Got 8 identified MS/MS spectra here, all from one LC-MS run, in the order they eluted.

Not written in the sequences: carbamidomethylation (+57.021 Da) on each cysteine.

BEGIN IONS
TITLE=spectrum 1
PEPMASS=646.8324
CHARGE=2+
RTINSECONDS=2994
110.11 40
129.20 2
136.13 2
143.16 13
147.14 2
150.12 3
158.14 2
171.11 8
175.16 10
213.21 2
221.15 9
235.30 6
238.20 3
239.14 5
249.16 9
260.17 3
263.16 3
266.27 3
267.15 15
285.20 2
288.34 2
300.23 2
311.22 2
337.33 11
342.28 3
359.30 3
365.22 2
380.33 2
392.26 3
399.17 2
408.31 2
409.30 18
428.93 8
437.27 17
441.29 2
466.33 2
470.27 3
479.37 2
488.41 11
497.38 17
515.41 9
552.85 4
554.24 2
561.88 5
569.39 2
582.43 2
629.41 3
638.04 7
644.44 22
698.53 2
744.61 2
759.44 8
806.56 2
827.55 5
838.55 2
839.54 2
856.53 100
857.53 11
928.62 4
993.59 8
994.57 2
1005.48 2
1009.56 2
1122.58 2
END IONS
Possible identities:
  GIEHPDEGVALR (99%)
Error: -1.4 ppm | Matched intensity: 72% | Order not shown by the fragments: G1-I2, G8-V9
Ion assignments: H immonium 110.11; a2 143.16; y1-NH3 158.14; b2 171.11; y1 175.16; y2 288.34; b3 300.23; y3-NH3 342.28; y3 359.30; y7++ 380.33; a4 409.30; y8++ 428.93; b4 437.27; y4-NH3 441.29; y9-H2O++ 488.41; y5-H2O or y9++ 497.38; y5 515.41; y10++ 561.88; precursor-H2O++ 638.04; y6 644.44; y7 759.44; y8-H2O 838.55; y8 856.53; y8 isotope 857.53; y9 993.59; y9 isotope 994.57; b10 1005.48; y10 1122.58

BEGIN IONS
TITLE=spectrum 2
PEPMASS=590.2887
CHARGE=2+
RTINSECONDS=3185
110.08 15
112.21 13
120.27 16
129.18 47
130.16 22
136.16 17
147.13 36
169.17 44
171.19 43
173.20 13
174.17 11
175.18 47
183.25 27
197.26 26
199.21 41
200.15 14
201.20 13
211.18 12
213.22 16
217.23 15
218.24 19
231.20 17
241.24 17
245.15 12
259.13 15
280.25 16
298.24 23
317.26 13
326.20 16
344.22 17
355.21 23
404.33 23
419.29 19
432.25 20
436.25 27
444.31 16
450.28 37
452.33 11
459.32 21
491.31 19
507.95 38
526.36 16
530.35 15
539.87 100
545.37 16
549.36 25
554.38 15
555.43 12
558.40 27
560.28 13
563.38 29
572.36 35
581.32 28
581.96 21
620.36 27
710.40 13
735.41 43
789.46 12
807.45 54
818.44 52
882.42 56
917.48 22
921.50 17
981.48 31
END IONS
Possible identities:
  TPVM[Oxidation]DALW[Dioxidation]AK (90%)
Error: -1.1 ppm | Matched intensity: 37% | Order not shown by the fragments: none
Ion assignments: y1-H2O 129.18; y1 147.13; a2 171.19; b2 199.21; y2 218.24; b3-H2O 280.25; b3 298.24; y3 436.25; y8++ 491.31; y9++ 539.87; y4 549.36; b5 560.28; precursor-H2O++ 581.32; y5 620.36; y6 735.41; y7 882.42; y8 981.48

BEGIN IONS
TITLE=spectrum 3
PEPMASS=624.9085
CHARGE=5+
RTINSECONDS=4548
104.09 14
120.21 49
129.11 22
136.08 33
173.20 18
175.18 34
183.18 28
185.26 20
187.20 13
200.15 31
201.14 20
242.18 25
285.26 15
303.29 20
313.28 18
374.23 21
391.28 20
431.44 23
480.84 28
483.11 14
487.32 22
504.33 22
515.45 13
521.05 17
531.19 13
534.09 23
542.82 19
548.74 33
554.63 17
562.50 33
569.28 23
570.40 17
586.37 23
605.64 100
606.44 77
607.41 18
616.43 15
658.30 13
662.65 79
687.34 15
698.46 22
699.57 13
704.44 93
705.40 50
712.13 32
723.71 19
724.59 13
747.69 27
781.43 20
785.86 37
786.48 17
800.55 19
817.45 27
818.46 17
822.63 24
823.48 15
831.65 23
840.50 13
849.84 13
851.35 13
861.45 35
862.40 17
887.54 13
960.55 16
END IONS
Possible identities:
  GALAQEATQEHGTQGFAVLSYVYEHEKR at M+1 (98%)
Matched intensity: 28% | Order not shown by the fragments: G1-A2, Q5-S20, H25-E26
Ion assignments: F immonium 120.21; b2 129.11; Y immonium 136.08; y1 175.18; b3 242.18; y2 303.29; b4 313.28; y6++ 431.44; y7++ 480.84; y8++ 562.50; y4 569.28; y5 698.46; b14++ or y11++ 712.13; b17-H2O++ or y14-H2O++ 840.50; y14++ or b17++ 849.84; y6 861.45; y6 isotope 862.40; y7 960.55

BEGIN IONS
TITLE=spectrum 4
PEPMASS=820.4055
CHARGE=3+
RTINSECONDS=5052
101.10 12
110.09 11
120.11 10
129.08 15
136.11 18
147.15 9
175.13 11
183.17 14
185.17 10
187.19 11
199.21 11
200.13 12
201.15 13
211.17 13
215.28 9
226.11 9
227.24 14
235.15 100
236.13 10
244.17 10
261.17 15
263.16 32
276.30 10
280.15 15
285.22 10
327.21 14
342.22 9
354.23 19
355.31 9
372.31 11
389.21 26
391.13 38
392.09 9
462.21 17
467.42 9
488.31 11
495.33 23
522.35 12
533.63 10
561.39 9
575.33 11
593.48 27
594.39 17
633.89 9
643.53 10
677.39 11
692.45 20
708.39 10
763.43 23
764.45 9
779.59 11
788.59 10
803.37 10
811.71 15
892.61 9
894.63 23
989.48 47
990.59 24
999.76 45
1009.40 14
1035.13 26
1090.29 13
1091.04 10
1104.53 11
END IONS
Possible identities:
  M[Dioxidation]VQAPIFHVNADDPEAVAFVTR (90%)
Error: -0.2 ppm | Matched intensity: 54% | Order not shown by the fragments: M1-V2, P5-I6, F7-D12, F19-V20
Ion assignments: H immonium 110.09; F immonium 120.11; a1 136.11; y1 175.13; a2 235.15; b2 263.16; y2 276.30; b3 391.13; b3 isotope 392.09; b4 462.21; y9++ 495.33; y4 522.35; y5-H2O 575.33; y5 593.48; y6 692.45; y7 763.43; y7 isotope 764.45; y8 892.61; y16++ 894.63; y9 989.48; y9 isotope 990.59; y18++ 999.76; y19++ 1035.13; y10 1104.53

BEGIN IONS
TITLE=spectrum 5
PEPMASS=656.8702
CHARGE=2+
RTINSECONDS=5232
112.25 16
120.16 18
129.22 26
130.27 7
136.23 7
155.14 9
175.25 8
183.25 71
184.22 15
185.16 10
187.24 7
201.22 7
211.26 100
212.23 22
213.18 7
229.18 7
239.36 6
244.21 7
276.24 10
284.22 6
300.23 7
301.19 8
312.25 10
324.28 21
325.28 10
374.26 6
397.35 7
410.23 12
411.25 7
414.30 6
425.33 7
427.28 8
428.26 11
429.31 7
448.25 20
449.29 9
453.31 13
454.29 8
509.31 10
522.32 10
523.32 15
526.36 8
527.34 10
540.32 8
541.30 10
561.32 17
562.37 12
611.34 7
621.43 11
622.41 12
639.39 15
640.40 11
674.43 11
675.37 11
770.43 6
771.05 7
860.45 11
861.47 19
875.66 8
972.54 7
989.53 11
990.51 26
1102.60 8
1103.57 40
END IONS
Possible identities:
  [Delta:H(2)C(2)]-IALESVLLGDKE (85%)
Error: -2.1 ppm | Matched intensity: 46% | Order not shown by the fragments: I1-A2, G9-D10, K11-E12
Ion assignments: a1 112.25; a2 183.25; b2 211.26; y2 276.24; b3 324.28; y3-NH3 374.26; a4 425.33; y4 448.25; b4 453.31; b5-H2O 522.32; b5-NH3 523.32; b5 540.32; y5 561.32; a6 611.34; b6-H2O 621.43; b6 639.39; y6 674.43; y8 860.45; y9-NH3 972.54; y9 989.53; y10 1102.60

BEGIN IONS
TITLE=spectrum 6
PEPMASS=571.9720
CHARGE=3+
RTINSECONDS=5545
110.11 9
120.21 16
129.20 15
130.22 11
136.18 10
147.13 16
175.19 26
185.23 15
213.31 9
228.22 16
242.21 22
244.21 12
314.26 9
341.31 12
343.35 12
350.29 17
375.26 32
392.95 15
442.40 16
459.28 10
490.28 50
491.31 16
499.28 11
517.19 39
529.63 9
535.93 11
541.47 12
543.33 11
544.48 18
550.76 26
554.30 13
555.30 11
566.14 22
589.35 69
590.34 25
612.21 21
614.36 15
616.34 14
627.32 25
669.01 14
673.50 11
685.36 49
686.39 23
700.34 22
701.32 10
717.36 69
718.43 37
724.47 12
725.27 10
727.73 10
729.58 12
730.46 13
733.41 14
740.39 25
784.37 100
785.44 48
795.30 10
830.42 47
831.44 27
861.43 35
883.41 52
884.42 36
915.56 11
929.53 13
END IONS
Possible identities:
  KGDEIAAVVLQ[Deamidated]VDAER (85%)
Error: -0.2 ppm | Matched intensity: 48% | Order not shown by the fragments: K1-I5, A14-E15
Ion assignments: y1 175.19; b7++ 343.35; y3 375.26; b8++ 392.95; b9++ 442.40; y4 490.28; y4 isotope 491.31; b5 543.33; y10++ 550.76; precursor-H2O+++ 566.14; y5 589.35; y5 isotope 590.34; b6 614.36; b7 685.36; b7 isotope 686.39; y6-H2O 700.34; y6 718.43; b8 or y15-H2O++ 784.37; y7 831.44; b9 883.41; b9 isotope 884.42

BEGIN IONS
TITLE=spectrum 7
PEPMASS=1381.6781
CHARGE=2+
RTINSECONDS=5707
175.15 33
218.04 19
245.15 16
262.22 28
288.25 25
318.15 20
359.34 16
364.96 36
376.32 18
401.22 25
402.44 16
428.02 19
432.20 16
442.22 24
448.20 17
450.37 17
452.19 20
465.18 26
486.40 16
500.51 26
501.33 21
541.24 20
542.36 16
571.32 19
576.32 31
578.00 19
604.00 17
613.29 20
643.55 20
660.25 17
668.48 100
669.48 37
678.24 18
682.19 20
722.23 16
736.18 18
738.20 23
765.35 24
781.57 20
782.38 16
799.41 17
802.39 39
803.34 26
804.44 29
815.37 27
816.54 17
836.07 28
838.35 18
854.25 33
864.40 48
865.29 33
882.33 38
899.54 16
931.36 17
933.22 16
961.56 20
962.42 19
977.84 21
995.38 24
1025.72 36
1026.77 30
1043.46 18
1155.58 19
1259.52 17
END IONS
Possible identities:
  CGFSDDTVIVNVQGDEPM[Oxidation]IPAVIIR at M+1 (95%)
Matched intensity: 40% | Order not shown by the fragments: C1-G2, T7-V8, V10-E16, P17-M18
Ion assignments: y1 175.15; b2 218.04; y2 288.25; b3 364.96; y3 401.22; b4 452.19; y4 500.51; y5 571.32; y6 668.48; y6 isotope 669.48; b6 682.19; b7-H2O 765.35; y7 781.57; b8-H2O 864.40; b8-H2O isotope 865.29; b8 882.33; b9 995.38; y9 1025.72; y9 isotope 1026.77

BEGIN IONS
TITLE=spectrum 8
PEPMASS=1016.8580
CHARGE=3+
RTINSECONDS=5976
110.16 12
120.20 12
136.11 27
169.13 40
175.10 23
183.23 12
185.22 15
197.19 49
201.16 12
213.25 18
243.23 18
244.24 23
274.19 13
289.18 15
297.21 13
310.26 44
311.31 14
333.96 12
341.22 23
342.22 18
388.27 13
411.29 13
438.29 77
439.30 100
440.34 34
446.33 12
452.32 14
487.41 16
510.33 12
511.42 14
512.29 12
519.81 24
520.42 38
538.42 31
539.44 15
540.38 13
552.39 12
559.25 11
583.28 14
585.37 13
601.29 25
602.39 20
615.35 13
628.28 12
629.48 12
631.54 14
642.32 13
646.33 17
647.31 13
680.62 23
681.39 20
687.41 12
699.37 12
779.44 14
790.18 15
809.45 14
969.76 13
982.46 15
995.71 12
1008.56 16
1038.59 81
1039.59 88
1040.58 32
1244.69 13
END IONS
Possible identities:
  LSVM[Oxidation]AQYYCQVIPVLEVPPSAFTPPPK at M+1 (90%)
Matched intensity: 23% | Order not shown by the fragments: L1-S2, V3-Q6, Y8-V17, P18-T23, P26-K27
Ion assignments: F immonium 120.20; Y immonium 136.11; b2 201.16; y2 244.24; y3 341.22; y4 438.29; y10++ 519.81; b6-H2O 628.28; b6 646.33; b7 809.45; y10 1038.59

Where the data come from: Experimental condition: organism: Salmonella enterica serovar Typhimurium; material: cells; medium: M9CA medium with glucose. Protease used: trypsin. Instrument: Orbitrap Fusion Lumos. The fragment scans are low resolution (about ±0.5 m/z).